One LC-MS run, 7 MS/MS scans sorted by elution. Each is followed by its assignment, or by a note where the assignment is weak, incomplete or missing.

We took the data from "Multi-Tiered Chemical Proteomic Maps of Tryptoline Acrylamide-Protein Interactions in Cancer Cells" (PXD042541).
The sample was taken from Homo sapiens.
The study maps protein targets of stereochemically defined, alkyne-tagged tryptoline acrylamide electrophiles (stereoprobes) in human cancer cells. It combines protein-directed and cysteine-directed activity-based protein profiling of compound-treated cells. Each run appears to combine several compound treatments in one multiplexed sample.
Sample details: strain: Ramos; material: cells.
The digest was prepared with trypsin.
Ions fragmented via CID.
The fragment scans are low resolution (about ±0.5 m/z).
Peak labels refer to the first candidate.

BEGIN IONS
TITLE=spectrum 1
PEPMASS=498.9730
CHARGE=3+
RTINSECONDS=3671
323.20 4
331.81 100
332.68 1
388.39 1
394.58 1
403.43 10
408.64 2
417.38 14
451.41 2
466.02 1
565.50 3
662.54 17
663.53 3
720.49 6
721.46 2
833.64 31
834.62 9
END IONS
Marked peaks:
m/z 451.41: y1 +K(+304.21)
m/z 565.50: y2 +N
m/z 662.54: y3 +P
m/z 331.81: y3++
m/z 720.49: b6
m/z 833.64: b7 +I
m/z 417.38: b7++
m/z 663.53: y3 M+1
m/z 721.46: b6 M+1
m/z 834.62: b7 M+1
First choice: ELHINLIPNK(+304.21) [90%]
Stretches of unproven order: E1-L6

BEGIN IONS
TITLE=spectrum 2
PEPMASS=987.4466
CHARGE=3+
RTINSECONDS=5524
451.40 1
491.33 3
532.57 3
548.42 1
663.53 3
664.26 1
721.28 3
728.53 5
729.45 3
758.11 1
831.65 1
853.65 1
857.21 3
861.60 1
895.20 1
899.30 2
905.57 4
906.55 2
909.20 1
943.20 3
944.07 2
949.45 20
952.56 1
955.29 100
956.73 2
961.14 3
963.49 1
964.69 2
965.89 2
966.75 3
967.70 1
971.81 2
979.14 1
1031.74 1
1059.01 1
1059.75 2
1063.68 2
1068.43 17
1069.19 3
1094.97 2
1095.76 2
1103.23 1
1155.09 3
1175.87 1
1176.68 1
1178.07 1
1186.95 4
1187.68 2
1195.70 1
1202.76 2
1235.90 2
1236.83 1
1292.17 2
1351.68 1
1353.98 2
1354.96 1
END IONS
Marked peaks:
m/z 949.45: y7
m/z 532.57: y8++ +N
m/z 663.53: y10++ +FD
m/z 721.28: y11++ +D
m/z 1068.43: y18++
m/z 491.33: b1 +(+304.21)-W
m/z 728.53: b4-H3PO4
m/z 905.57: b5-H2O
m/z 729.45: b4-H3PO4 M+1
m/z 906.55: b5-H2O M+1
First choice: (+304.21)-WPAS(+79.97)PGSHSNDDFDNWSTFRPR [45%]; or (+304.21)-WPASPGS(+79.97)HSNDDFDNWSTFRPR [10%]; or (+304.21)-WPASPGSHS(+79.97)NDDFDNWSTFRPR [5%]
The peaks do not settle the modification site.

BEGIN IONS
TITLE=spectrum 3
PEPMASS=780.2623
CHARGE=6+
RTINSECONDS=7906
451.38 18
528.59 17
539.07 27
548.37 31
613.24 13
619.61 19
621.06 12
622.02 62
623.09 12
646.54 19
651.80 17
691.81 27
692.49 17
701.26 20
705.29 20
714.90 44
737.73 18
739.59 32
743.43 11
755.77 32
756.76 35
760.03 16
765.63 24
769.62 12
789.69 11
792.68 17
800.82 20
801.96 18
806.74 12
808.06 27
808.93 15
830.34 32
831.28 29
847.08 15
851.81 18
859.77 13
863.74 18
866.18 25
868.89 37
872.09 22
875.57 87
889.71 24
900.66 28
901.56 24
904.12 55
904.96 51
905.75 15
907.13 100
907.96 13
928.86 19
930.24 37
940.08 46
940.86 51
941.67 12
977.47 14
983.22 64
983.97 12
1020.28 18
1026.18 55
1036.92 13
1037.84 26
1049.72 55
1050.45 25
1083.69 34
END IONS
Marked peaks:
m/z 646.54: y8++
m/z 739.59: y9++ +W
m/z 868.89: y16+++
m/z 907.13: y17+++ +D
m/z 940.08: y18+++ +V
m/z 983.22: y19+++ +E
m/z 1026.18: y20+++ +E
m/z 1049.72: y21+++ +A
m/z 548.37: b5++
m/z 622.02: b6++ +F
m/z 714.90: b7++ +W
m/z 765.63: b8++ +T
m/z 930.24: b11++ +AEE
First choice: (+304.21)-K(+304.21)AEASFWTAEEVDLSK(+304.21)DIQHWESLK(+304.21)PEER with an M+1 precursor [95%]
Stretches of unproven order: K1-S5, L14-H20, E22-R29

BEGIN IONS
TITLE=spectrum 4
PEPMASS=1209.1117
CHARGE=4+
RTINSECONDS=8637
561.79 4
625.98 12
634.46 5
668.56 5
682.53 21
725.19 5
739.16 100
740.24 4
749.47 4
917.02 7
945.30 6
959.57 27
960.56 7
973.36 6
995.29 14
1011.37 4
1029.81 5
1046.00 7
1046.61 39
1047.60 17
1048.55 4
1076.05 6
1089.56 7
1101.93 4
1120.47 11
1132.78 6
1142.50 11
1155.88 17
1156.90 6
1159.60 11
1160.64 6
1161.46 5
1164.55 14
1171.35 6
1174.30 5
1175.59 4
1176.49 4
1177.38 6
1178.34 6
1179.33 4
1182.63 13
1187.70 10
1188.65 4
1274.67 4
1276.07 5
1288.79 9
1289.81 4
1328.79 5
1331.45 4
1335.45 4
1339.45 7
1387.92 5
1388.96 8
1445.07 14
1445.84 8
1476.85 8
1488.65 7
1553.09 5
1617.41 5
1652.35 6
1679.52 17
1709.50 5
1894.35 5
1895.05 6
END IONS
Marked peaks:
m/z 634.46: y5
m/z 749.47: y6 +D
m/z 959.57: y8 +PL
m/z 1046.61: y9 +S
m/z 1159.60: y10 +I
m/z 1288.79: y11 +E
m/z 1328.79: y24++
m/z 561.79: b6++
m/z 625.98: b7++ +Q
m/z 682.53: b8++ +L
m/z 1476.85: b9 +I
m/z 739.16: b9++
m/z 917.02: b12++ +PQM
m/z 995.29: b14++ +GV
m/z 1132.78: b17++ +TSS
m/z 1274.67: b20++ +GLN
m/z 1445.07: b23++ +QVL
m/z 960.56: y8 M+1
m/z 1047.60: y9 M+1
m/z 1160.64: y10 M+1
m/z 1289.81: y11 M+1
First choice: (+304.21)-ENC(+57.02)REEQLIPQMGVTSSGLNQVLSQQANQEISPLDSMIQR with an M+1 precursor [45%]; or (+304.21)-ENC(+57.02)REEQLIPQ(+0.98)MGVTSSGLNQVLSQQANQEISPLDSMIQR [10%]; or (+304.21)-ENC(+57.02)REEQLIPQMGVTSSGLNQ(+0.98)VLSQQANQEISPLDSMIQR [5%]; or (+304.21)-ENC(+57.02)REEQLIPQMGVTSSGLN(+0.98)QVLSQQANQEISPLDSMIQR [5%]

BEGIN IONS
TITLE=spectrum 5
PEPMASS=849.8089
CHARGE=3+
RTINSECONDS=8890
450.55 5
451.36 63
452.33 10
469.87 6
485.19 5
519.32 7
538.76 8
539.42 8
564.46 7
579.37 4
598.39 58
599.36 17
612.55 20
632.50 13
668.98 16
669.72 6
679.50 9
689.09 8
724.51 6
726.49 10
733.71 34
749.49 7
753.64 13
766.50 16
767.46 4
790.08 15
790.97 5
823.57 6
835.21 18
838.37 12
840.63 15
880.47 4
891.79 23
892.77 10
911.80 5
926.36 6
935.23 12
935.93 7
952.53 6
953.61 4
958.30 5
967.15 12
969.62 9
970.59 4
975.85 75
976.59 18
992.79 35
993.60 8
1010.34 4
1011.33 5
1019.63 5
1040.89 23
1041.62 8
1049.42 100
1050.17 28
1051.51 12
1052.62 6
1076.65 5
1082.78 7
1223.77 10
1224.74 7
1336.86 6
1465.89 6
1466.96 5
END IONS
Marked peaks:
m/z 451.36: y1 +K(+304.21)
m/z 598.39: y2 +F
m/z 726.49: y3 +Q
m/z 840.63: y4 +N
m/z 969.62: y5 +E
m/z 1082.78: y6 +L
m/z 519.32: b2 +(+304.21)-TI
m/z 632.50: b3 +L
m/z 1019.63: b7
m/z 1076.65: b8 +G
m/z 1223.77: b9 +F
m/z 612.55: b9++
m/z 1336.86: b10 +L
m/z 668.98: b10++
m/z 1465.89: b11 +E
m/z 733.71: b11++
m/z 790.08: b12++ +L
m/z 911.80: b14++ +EN
m/z 975.85: b15++ +Q
m/z 1049.42: b16++ +F
m/z 823.57: y4-NH3
m/z 952.53: y5-NH3
m/z 724.51: b11-H2O++
m/z 452.33: y1 M+1
m/z 599.36: y2 M+1
m/z 953.61: y5-NH3 M+1
m/z 970.59: y5 M+1
m/z 1224.74: b9 M+1
m/z 1466.96: b11 M+1
First choice: (+304.21)-TILSGDQGFLELENQFK(+304.21) [99%]
Stretches of unproven order: T1-I2, S4-Q7

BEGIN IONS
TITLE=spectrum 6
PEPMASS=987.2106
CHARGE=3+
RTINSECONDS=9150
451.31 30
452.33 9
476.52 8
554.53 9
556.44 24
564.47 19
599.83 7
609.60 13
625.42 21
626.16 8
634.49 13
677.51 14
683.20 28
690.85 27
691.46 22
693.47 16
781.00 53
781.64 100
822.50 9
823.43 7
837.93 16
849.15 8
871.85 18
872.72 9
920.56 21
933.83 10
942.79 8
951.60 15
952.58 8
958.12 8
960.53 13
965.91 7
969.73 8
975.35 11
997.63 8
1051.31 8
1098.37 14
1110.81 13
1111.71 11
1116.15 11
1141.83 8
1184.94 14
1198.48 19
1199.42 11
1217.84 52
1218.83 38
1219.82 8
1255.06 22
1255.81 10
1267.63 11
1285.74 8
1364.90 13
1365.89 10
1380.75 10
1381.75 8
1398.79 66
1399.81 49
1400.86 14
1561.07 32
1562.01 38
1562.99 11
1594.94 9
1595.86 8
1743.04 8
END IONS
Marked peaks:
m/z 451.31: y1 +K(+304.21)
m/z 564.47: y2 +L
m/z 677.51: y3 +L
m/z 1217.84: y8
m/z 609.60: y8++
m/z 1364.90: y9 +F
m/z 683.20: y9++
m/z 1561.07: y11 +PV
m/z 781.00: y11++
m/z 837.93: y12++ +L
m/z 693.47: b4
m/z 822.50: b5 +E
m/z 951.60: b6 +E
m/z 556.44: b7++ +C(+57.02)
m/z 599.83: b8++ +S
m/z 1285.74: b9 +S
m/z 1398.79: b10 +L
m/z 1594.94: b12 +PV
m/z 1141.83: b18++
m/z 1255.06: b20++ +LL
m/z 1267.63: b9-H2O
m/z 1380.75: b10-H2O
m/z 690.85: b10-H2O++
m/z 1198.48: b19++ or b8
m/z 452.33: y1 M+1
m/z 952.58: b6 M+1
m/z 1218.83: y8 M+1
m/z 1365.89: y9 M+1
m/z 1381.75: b10-H2O M+1
m/z 1399.81: b10 M+1
m/z 1562.01: y11 M+1
m/z 1595.86: b12 M+1
First choice: (+304.21)-TSSIEEC(+57.02)SSLPVFPTNDLLLK(+304.21) with an M+1 precursor [98%]
Stretches of unproven order: T1-I4, P11-V12, P14-L18

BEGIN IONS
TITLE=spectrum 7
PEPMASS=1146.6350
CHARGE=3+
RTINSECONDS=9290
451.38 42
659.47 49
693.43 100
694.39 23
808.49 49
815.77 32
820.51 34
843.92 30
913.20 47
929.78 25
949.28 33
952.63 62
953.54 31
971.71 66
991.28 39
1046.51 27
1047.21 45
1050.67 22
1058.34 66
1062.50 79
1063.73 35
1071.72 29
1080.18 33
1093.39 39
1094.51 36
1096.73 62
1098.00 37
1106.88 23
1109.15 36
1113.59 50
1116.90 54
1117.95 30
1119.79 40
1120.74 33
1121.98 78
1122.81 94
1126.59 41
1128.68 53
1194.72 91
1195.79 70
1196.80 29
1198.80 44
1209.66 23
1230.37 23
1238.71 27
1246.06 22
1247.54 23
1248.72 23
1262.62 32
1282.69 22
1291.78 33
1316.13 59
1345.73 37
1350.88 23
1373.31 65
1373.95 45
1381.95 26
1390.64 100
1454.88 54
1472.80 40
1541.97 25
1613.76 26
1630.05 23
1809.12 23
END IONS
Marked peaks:
m/z 693.43: y6
m/z 808.49: y7 +N(+0.98)
m/z 1345.73: y12
m/z 1541.97: y14 +PV
m/z 1809.12: y17 +GPL
m/z 1390.64: y27++
m/z 659.47: b4
m/z 1630.05: b14
m/z 815.77: b14++
m/z 843.92: b15++ +G
m/z 949.28: b17++ +PL
m/z 1047.21: b19++ +PV
m/z 1316.13: b24++
m/z 1373.31: b25++ +N(+0.98)
m/z 694.39: y6 M+1
First choice: (+304.21)-AAPDPVLEAGPVAHGPLPVPLVLDN(+0.98)GSFQVR [85%]
Stretches of unproven order: A1-D4, P5-H14, P16-L17, P18-V19, P20-D24, G26-R31